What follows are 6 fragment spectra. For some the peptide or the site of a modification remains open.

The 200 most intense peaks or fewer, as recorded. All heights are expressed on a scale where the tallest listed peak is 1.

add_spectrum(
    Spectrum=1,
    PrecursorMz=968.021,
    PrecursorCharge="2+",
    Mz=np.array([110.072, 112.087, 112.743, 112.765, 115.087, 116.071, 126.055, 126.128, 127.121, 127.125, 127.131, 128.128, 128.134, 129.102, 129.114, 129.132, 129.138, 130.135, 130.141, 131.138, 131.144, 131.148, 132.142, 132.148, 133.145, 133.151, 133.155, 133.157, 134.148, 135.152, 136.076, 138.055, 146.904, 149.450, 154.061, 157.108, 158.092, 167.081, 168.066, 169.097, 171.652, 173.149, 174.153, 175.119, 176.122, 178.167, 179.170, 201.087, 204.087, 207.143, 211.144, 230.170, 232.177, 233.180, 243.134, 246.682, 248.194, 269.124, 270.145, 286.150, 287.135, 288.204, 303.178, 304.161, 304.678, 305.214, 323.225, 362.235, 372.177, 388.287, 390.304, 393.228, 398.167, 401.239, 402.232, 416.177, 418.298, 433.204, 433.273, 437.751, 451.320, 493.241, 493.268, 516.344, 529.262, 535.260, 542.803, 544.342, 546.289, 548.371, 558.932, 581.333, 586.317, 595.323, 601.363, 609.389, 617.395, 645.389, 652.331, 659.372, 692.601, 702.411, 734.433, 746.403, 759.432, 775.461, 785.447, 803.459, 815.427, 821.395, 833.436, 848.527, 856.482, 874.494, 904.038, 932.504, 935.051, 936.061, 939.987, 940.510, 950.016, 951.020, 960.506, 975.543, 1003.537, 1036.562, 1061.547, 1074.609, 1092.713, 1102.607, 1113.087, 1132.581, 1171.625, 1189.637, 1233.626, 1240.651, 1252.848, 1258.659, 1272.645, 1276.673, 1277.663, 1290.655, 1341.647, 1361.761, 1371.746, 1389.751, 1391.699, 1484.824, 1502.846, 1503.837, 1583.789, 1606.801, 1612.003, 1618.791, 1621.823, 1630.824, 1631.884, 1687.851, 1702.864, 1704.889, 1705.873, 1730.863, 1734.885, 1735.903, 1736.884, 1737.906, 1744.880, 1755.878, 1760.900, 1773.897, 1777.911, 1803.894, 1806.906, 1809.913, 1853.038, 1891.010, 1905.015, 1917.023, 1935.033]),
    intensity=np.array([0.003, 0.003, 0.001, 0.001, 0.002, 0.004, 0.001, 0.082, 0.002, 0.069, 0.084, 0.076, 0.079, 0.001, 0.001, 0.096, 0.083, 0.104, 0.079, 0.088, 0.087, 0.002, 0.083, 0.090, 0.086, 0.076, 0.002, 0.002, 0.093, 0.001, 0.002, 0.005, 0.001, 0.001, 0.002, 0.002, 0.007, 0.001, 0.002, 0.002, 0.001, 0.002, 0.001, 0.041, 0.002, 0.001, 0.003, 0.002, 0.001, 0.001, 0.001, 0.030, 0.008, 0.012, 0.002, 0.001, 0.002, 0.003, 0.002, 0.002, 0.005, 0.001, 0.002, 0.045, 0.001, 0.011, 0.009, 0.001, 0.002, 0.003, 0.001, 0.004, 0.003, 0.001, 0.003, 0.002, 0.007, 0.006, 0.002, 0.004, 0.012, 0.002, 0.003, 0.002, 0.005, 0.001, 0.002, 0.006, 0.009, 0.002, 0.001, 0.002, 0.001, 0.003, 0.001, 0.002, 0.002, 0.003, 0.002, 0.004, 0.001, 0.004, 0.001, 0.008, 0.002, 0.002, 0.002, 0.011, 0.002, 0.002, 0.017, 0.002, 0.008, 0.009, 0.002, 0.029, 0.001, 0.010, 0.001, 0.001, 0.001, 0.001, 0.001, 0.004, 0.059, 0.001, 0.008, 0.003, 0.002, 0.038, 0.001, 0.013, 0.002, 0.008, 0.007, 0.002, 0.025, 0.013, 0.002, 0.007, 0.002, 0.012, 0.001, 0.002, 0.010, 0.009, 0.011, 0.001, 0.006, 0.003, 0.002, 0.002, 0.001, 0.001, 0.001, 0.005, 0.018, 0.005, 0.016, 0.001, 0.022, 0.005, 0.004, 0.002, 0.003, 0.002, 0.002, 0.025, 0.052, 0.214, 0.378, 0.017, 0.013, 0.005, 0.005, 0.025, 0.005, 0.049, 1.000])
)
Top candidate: (tmtpro)-EITEDDLRLIEER [60%]
Annotated peaks: 1935.033 p | 130.135 reporter ion | 129.132 reporter ion | 134.148 reporter ion | 132.148 reporter ion | 131.138 reporter ion | 131.144 reporter ion | 133.145 reporter ion | 127.131 reporter ion | 129.138 reporter ion | 132.142 reporter ion | 126.128 reporter ion | 130.141 reporter ion | 128.134 reporter ion | 133.151 reporter ion | 128.128 reporter ion | 127.125 reporter ion | 1760.900 b12 | 304.161 y2 | 175.119 y1 | 1631.884 b11 | 1258.659 b8-18 | 305.214 whole tag | 1371.746 b9-18 | 546.289 y4 | 1389.751 b9 | 1276.673 b8 | 158.092 y1-17 | 1502.846 b10 | 433.204 y3 | 529.262 y4-17 | 287.135 y2-17 | 659.372 y5 | 1503.837 b10 13C | 112.087 immonium R-17 | 1361.761 a9 | 176.122 y1 13C | 759.432 b4-18 | 127.121 reporter ion | 133.155 reporter ion | 157.108 y1-18 | 416.177 y3-17 | 286.150 y2-18 | 131.148 reporter ion | 133.157 reporter ion | 1484.824 b10-18 | 135.152 reporter ion | 129.114 immonium R

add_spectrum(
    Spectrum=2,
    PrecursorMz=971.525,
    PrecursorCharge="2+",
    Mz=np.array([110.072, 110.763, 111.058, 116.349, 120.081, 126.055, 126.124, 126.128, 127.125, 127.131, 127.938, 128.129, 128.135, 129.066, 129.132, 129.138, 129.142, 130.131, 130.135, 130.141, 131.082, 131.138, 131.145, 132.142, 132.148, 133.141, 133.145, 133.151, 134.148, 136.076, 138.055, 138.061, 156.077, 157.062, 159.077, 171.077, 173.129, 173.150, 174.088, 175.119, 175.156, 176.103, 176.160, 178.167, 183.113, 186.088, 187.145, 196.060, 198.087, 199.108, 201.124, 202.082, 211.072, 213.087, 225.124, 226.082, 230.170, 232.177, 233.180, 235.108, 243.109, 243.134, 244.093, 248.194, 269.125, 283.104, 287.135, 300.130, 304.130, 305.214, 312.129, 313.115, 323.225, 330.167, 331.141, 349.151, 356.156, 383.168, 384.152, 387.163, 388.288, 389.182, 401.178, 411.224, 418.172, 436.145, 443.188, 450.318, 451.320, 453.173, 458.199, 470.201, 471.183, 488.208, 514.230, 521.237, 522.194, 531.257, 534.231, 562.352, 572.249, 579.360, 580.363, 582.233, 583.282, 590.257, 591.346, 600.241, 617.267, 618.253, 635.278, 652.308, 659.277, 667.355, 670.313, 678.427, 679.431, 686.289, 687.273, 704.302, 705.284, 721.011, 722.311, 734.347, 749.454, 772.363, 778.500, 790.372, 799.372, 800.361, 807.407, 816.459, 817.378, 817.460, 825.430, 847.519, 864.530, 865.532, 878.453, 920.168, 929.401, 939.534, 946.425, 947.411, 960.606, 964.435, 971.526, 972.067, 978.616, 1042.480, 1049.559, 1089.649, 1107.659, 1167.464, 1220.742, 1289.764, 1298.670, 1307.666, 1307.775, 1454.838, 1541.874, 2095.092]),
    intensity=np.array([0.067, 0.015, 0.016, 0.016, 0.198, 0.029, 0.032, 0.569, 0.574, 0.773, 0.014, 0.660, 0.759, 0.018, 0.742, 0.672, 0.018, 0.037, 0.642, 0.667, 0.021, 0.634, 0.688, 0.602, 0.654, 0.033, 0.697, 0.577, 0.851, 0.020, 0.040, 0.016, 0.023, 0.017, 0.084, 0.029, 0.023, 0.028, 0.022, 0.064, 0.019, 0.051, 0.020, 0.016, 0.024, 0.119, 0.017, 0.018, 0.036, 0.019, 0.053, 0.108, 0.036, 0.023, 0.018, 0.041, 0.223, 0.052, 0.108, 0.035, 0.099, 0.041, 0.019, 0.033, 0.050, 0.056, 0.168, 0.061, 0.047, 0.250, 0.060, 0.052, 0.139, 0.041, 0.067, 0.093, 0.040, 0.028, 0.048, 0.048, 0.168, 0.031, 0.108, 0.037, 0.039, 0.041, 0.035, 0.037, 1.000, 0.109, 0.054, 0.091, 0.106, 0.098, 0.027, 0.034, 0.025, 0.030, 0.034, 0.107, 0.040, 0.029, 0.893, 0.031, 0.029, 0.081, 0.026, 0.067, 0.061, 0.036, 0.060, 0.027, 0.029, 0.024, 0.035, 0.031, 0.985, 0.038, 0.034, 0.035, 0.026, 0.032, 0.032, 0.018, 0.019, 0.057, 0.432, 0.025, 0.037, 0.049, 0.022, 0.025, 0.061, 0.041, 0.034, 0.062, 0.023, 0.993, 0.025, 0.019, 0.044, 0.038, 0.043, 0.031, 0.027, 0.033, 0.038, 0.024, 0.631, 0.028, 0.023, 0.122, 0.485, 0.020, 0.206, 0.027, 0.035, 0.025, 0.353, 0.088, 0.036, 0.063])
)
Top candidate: TGQNSFSLELSVVEK(tmtpro) [99%]
Modified residues: a TMTpro tag on K15
Annotated peaks: 451.320 y1 | 865.532 y5 | 679.431 y3 | 580.363 y2 | 134.148 reporter ion | 127.131 reporter ion | 128.135 reporter ion | 129.132 reporter ion | 133.145 reporter ion | 131.145 reporter ion | 129.138 reporter ion | 130.141 reporter ion | 128.129 reporter ion | 132.148 reporter ion | 130.135 reporter ion | 131.138 reporter ion | 978.616 y6 | 132.142 reporter ion | 133.151 reporter ion | 127.125 reporter ion | 126.128 reporter ion | 1107.659 y7 | 778.500 y4 | 1307.775 y9 | 305.214 whole tag | 1220.742 y8 | 120.081 immonium F | 287.135 b3 | 1089.649 y7-18 | 186.088 GQ internal | 202.082 NS internal | 401.178 b4 | 562.352 y2-18 | 471.183 b5-17 | 243.109 QN internal | 488.208 b5 | 349.151 NSF internal | 470.201 b5-18 | 1454.838 y10 | 159.077 b2 | 331.141 NSF-18 internal | 847.519 y5-18 | 300.130 GQN internal | 817.378 b8-18 | 617.267 b6-18 | 635.278 b6 | 201.124 SL internal | 269.125 b3-18 | 384.152 b4-17 | 387.163 GQNS internal | 946.425 b9-18 | 243.134 LE internal | 330.167 SLE internal | 971.526 p^2+ | 130.131 reporter ion | 1541.874 y11 | 618.253 b6-17 | 704.302 b7-18 | 235.108 SF internal | 964.435 b9 | 133.141 reporter ion | 126.124 reporter ion | 722.311 b7 | 947.411 b9-17 | 383.168 b4-18 | 960.606 y6-18 | 1289.764 y9-18 | 705.284 b7-17 | 183.113 SL-18 internal | 173.129 SL-28 internal | 174.088 NS-28 internal | 129.142 reporter ion | 225.124 LE-18 internal

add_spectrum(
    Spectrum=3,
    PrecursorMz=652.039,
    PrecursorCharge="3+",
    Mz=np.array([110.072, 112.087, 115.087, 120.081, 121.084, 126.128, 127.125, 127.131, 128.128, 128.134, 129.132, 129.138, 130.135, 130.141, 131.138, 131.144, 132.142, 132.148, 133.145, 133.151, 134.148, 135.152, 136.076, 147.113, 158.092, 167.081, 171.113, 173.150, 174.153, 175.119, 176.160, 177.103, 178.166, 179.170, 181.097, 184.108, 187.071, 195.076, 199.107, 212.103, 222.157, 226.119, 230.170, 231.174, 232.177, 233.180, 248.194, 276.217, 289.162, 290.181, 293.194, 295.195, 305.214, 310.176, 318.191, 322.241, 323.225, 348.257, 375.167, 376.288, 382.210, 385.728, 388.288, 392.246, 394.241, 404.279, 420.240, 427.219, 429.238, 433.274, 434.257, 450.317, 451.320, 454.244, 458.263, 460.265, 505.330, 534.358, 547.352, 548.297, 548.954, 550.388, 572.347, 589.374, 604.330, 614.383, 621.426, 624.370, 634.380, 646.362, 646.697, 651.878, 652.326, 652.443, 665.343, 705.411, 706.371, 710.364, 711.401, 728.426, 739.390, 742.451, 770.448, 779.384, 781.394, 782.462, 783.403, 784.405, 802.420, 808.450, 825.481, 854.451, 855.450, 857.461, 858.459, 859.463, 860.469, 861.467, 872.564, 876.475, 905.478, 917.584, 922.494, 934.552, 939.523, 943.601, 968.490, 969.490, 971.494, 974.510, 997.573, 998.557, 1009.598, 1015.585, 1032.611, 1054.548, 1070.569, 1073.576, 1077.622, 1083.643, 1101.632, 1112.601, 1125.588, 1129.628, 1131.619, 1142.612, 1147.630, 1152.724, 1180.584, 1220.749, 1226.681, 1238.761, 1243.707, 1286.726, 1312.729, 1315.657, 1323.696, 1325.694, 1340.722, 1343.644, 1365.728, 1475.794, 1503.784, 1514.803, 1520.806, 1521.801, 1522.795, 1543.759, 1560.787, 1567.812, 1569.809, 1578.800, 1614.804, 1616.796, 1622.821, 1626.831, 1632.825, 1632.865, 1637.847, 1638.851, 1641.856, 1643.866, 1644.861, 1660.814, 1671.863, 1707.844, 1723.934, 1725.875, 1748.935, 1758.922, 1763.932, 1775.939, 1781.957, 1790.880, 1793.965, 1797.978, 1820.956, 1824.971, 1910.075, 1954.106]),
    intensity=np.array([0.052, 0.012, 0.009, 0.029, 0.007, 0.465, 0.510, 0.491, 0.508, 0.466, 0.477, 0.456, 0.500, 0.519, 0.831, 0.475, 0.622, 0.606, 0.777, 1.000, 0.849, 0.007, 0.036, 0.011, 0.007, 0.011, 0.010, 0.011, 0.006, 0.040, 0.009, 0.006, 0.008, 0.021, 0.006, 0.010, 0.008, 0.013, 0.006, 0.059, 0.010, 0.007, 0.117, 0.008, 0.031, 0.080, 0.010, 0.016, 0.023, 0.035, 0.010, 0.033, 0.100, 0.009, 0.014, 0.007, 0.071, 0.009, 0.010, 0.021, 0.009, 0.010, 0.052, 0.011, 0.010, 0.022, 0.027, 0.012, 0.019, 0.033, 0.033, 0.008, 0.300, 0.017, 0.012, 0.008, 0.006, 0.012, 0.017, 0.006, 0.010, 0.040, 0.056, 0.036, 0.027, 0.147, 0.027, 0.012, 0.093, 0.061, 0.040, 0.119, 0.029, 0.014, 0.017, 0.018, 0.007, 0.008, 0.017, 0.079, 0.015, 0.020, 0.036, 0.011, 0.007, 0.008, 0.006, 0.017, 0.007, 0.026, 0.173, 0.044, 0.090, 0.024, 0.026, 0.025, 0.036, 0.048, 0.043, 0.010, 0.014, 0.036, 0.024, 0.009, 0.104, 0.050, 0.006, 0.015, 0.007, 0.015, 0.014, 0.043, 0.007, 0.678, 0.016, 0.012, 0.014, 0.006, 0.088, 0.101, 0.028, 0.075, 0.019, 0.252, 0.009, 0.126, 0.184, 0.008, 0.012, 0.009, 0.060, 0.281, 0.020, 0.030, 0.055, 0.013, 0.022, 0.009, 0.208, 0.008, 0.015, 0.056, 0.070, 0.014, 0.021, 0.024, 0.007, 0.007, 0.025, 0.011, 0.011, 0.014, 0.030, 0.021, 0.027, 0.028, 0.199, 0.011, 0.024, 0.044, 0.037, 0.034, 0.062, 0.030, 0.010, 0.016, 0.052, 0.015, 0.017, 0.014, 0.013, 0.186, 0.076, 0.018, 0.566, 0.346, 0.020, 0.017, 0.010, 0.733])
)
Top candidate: (tmtpro)-QRPTIDNPNYK(tmtpro) [99%]
Modified residues: a TMTpro tag on the N-terminus and a TMTpro tag on K11
Annotated peaks: 133.151 reporter ion | 134.148 reporter ion | 131.138 reporter ion | 133.145 reporter ion | 1954.106 p | 1015.585 b6 | 132.142 reporter ion | 132.148 reporter ion | 130.141 reporter ion | 127.125 reporter ion | 128.128 reporter ion | 130.135 reporter ion | 127.131 reporter ion | 129.132 reporter ion | 131.144 reporter ion | 128.134 reporter ion | 126.128 reporter ion | 129.138 reporter ion | 451.320 y1 | 1129.628 b7 | 1340.722 b9 | 825.481 y4 | 614.383 y2 | 939.523 y5 | 305.214 whole tag | 728.426 y3 | 1112.601 b7-17 | 1503.784 b10 | 646.362 p-17^3+ | 1226.681 b8 | 1475.794 a10 | 572.347 b2-17 | 1312.729 a9 | 998.557 b6-17 | 646.697 p-17^3+ 13C | 136.076 immonium Y | 770.448 b4-17 | 589.374 b2 | 433.274 b1 | 295.195 b2^2+ | 1101.632 a7 | 808.450 y4-17 | 922.494 y5-17 | 1323.696 b9-17 | 711.401 y3-17 | 1365.728 y9 | 997.573 b6-18 | 427.219 PTID internal | 1054.548 y6 | 112.087 immonium R-17 | 375.167 PNY internal | 394.241 b4^2+ | 385.728 b4-17^2+ | 135.152 reporter ion

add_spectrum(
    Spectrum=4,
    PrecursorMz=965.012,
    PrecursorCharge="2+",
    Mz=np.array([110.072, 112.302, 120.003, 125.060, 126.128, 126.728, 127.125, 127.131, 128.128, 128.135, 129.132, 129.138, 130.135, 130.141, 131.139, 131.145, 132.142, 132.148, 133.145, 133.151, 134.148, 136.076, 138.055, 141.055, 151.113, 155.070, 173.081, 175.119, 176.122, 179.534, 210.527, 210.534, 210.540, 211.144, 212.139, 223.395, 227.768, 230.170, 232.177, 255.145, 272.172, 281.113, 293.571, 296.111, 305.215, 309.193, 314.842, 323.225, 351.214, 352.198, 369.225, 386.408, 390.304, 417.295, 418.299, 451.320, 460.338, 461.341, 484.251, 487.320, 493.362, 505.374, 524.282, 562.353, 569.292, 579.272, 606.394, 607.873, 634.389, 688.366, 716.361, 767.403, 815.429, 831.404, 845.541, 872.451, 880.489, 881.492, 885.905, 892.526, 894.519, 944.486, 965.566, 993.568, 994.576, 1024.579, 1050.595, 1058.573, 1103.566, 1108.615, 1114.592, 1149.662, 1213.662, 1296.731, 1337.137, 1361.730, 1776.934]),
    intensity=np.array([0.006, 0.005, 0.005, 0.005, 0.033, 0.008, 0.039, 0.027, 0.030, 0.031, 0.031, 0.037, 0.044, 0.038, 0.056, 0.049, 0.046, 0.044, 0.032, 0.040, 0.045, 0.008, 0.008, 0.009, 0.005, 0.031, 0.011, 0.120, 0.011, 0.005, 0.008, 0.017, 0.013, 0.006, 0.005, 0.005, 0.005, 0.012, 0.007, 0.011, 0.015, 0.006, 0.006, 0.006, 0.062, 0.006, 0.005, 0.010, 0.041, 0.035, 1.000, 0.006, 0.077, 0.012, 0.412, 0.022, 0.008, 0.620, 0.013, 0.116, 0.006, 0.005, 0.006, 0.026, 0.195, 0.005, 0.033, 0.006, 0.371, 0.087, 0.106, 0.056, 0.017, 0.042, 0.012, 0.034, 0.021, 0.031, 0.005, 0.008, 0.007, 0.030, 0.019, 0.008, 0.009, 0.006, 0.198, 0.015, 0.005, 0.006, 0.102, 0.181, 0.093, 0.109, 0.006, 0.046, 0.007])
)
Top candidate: (tmtpro)-LC(triox)FVGLISM(ox)IDPPR [90%]
Modified residues: a TMTpro tag on the N-terminus, trioxidation on C2 and oxidation on M9
Annotated peaks: 369.225 y3 | 418.299 b1 | 1050.595 y10-64 | 569.292 b2 | 1149.662 y11-64 | 175.119 y1 | 1296.731 y12-64 | 716.361 b3 | 1114.592 y10 | 1213.662 y11 | 688.366 a3 | 390.304 a1 | 305.215 whole tag | 767.403 y7-64 | 131.139 reporter ion | 131.145 reporter ion | 132.142 reporter ion | 134.148 reporter ion | 132.148 reporter ion | 130.135 reporter ion | 831.404 y7 | 351.214 y3-18 | 133.151 reporter ion | 127.125 reporter ion | 130.141 reporter ion | 129.138 reporter ion | 352.198 y3-17 | 872.451 b5 | 126.128 reporter ion | 133.145 reporter ion | 129.132 reporter ion | 128.135 reporter ion | 128.128 reporter ion | 944.486 y8 | 127.131 reporter ion | 880.489 y8-64 | 815.429 b4 | 272.172 y2 | 484.251 y4 | 176.122 y1 13C | 255.145 y2-17 | 994.576 y9-64 13C | 993.568 y9-64

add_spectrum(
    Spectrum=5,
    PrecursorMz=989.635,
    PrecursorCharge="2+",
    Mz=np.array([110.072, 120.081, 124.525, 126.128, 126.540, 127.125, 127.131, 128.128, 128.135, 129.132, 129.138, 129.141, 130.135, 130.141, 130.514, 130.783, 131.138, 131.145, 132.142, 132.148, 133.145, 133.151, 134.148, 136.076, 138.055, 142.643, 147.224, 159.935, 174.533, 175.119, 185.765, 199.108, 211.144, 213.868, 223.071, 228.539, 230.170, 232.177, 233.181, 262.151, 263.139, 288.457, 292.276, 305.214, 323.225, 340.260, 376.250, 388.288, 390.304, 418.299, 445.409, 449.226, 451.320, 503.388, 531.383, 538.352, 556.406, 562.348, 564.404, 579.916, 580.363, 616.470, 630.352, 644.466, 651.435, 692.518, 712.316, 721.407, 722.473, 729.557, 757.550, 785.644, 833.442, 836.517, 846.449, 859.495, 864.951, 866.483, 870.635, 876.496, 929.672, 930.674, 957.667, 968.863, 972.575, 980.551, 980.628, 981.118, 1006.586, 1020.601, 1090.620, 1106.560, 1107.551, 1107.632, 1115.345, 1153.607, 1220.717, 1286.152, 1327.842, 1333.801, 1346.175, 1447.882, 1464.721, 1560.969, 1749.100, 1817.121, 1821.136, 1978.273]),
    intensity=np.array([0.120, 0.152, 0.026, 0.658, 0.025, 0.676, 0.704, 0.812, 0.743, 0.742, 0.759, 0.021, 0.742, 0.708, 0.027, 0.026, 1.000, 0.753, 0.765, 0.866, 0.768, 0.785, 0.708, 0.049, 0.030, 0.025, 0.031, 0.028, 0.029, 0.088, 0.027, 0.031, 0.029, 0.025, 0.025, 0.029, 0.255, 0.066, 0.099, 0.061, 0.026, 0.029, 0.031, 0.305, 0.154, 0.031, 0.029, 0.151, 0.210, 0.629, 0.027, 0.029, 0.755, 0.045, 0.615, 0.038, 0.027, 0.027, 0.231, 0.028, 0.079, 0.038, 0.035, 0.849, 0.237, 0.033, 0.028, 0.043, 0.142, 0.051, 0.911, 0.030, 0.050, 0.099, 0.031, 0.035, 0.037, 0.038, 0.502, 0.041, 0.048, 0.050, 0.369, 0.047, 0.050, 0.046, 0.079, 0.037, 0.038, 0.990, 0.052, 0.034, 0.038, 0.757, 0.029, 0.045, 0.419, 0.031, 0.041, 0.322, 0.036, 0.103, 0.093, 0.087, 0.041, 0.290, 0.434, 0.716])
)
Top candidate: (tmtpro)-LLLLLSPSNASLK(tmtpro) selected as M+1 [99%]
Modified residues: a TMTpro tag on the N-terminus and a TMTpro tag on K13
Annotated peaks: 131.138 reporter ion | 1020.601 y7 | 757.550 b4 | 132.148 reporter ion | 644.466 b3 | 128.128 reporter ion | 133.151 reporter ion | 133.145 reporter ion | 132.142 reporter ion | 129.138 reporter ion | 1107.632 y8 | 451.320 y1 | 131.145 reporter ion | 128.135 reporter ion | 129.132 reporter ion | 130.135 reporter ion | 130.141 reporter ion | 134.148 reporter ion | 127.131 reporter ion | 127.125 reporter ion | 126.128 reporter ion | 418.299 b1 | 531.383 b2 | 870.635 b5 | 1220.717 y9 | 957.667 b6 | 1333.801 y10 | 305.214 whole tag | 651.435 y3 | 564.404 y2 | 390.304 a1 | 722.473 y4 | 836.517 y5 | 980.628 p-17^2+ | 729.557 a4 | 930.674 a6 13C | 929.672 a6 | 503.388 a2 | 616.470 a3 | 340.260 LLL internal | 129.141 reporter ion

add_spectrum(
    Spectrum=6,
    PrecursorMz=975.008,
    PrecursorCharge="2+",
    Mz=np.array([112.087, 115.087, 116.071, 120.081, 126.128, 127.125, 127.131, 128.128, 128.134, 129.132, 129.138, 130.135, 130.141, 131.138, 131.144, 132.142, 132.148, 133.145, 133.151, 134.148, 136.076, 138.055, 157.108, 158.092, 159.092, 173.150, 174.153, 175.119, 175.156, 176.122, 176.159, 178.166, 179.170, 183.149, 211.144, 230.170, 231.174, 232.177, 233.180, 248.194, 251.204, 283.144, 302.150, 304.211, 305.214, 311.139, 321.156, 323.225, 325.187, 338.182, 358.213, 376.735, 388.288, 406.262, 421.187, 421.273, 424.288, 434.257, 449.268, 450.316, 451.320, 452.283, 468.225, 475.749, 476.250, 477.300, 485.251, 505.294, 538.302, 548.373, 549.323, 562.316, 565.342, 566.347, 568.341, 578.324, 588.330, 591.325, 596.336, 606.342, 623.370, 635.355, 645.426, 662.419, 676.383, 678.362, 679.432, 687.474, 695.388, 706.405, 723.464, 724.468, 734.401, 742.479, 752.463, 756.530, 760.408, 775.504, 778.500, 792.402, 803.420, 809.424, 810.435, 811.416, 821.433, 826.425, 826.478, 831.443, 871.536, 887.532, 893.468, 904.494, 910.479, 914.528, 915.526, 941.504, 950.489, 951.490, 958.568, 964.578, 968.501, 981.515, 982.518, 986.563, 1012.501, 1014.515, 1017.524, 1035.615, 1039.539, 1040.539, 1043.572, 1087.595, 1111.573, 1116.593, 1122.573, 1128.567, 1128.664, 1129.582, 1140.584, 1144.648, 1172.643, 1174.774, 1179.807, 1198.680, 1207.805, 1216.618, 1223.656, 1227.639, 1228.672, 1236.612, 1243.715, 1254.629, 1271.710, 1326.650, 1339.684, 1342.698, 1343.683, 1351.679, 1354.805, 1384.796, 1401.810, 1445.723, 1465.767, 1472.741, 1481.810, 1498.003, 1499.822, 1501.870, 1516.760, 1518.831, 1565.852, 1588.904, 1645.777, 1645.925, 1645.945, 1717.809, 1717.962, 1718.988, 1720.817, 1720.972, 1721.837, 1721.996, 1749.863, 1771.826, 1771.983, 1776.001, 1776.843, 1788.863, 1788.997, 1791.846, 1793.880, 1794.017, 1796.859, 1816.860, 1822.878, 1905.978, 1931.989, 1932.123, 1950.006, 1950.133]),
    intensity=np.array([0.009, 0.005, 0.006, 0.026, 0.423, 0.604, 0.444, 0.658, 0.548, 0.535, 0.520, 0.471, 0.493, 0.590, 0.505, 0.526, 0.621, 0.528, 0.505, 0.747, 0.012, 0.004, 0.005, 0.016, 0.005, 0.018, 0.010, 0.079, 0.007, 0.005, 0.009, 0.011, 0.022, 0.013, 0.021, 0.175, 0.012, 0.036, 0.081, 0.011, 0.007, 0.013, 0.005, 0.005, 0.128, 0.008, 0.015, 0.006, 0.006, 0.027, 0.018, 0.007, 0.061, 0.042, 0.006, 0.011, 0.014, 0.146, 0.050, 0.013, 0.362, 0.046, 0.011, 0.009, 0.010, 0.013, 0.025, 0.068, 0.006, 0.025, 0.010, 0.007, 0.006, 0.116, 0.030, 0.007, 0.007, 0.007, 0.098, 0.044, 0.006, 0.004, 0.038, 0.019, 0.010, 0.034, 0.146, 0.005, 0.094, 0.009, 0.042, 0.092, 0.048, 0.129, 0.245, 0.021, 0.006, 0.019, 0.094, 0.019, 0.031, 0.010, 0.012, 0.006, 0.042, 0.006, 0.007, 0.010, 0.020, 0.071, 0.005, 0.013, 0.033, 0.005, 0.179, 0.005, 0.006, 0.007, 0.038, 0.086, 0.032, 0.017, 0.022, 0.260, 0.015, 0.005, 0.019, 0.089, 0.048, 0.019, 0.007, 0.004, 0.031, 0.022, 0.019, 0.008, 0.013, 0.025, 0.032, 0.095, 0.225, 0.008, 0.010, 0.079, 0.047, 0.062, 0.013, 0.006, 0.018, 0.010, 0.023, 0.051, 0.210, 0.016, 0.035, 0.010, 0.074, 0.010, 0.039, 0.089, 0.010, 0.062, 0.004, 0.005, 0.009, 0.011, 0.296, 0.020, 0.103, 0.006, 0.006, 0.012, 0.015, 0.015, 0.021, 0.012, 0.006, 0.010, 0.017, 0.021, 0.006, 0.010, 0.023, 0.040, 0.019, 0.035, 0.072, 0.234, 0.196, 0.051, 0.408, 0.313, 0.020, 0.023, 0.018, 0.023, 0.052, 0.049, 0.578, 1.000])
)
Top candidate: (tmtpro)-EATQSFATNPLFYR [90%]
Modified residues: a TMTpro tag on the N-terminus
Annotated peaks: 134.148 reporter ion | 128.128 reporter ion | 132.148 reporter ion | 127.125 reporter ion | 131.138 reporter ion | 128.134 reporter ion | 129.132 reporter ion | 133.145 reporter ion | 132.142 reporter ion | 129.138 reporter ion | 131.144 reporter ion | 133.151 reporter ion | 130.141 reporter ion | 130.135 reporter ion | 127.131 reporter ion | 126.128 reporter ion | 434.257 b1 | 305.214 whole tag | 695.388 y5 | 175.119 y1 | 1343.683 y11 | 505.294 b2 | 1254.629 b9 | 734.401 b4 | 1039.539 b7 | 606.342 b3 | 821.433 b5 | 406.262 a1 | 678.362 y5-17 | 910.479 y7 | 1140.584 b8 | 968.501 b6 | 803.420 b5-18 | 338.182 y2 | 120.081 immonium F | 485.251 y3 | 1040.539 b7 13C | 1122.573 b8-18 | 792.402 y6-17 | 981.515 y8 | 1326.650 y11-17 | 158.092 y1-17 | 321.156 y2-17 | 477.300 a2 | 136.076 immonium Y | 468.225 y3-17 | 1351.679 b10 | 1236.612 b9-18 | 809.424 y6 | 706.405 a4 | 112.087 immonium R-17 | 588.330 b3-18 | 951.490 b6-18 13C | 950.489 b6-18 | 157.108 y1-18 | 176.122 y1 13C

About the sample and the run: Taxon: Python bivittatus. The sample was digested using trypsin. Instrument = Q Exactive HF-X. The software merged each recognised isotope cluster into one peak at charge 1.